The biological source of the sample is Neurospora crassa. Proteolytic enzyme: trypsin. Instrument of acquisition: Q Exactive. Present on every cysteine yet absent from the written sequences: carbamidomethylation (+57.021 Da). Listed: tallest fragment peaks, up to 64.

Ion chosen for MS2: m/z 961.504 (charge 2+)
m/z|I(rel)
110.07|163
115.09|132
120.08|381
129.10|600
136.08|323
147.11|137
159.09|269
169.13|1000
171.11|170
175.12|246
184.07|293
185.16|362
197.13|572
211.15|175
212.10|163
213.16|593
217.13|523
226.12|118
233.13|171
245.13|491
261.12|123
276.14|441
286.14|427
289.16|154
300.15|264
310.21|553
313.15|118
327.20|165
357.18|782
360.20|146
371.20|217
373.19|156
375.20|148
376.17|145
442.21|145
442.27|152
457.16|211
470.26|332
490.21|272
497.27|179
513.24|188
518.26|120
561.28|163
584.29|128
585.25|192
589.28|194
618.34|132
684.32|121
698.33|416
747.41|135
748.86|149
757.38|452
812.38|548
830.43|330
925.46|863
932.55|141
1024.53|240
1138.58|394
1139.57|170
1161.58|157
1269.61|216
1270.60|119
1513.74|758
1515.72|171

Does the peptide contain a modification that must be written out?
Negative.

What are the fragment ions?
- H immonium, 110.07
- F immonium, 120.08
- y1, 175.12
- a2, 185.16
- b2, 213.16
- y3, 289.16
- b3, 310.21
- NVL internal, 327.20
- y4, 360.20
- PFM internal, 376.17
- PFMN internal, 490.21
- y12-NH3^2+, 561.28
- y6, 584.29
- PFMNV internal, 589.28
- y8, 698.33
- y15-NH3^2+, 748.86
- y15^2+, 757.38
- y9, 812.38
- y10, 925.46
- y11, 1024.53
- y12, 1138.58
- y13, 1269.61
- y15, 1513.74

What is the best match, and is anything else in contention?
VLPVPFMNVLNGGSHAGGR
ID confidence: very strong

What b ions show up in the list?
b2 and b3.

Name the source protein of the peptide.
Enolase (emp-7, Q7RV85), residues 145 to 163.

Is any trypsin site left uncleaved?
There are none.

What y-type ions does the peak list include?
y1, y3, y4, y6, y8, y9, y10, y11, y12, y13 and y15.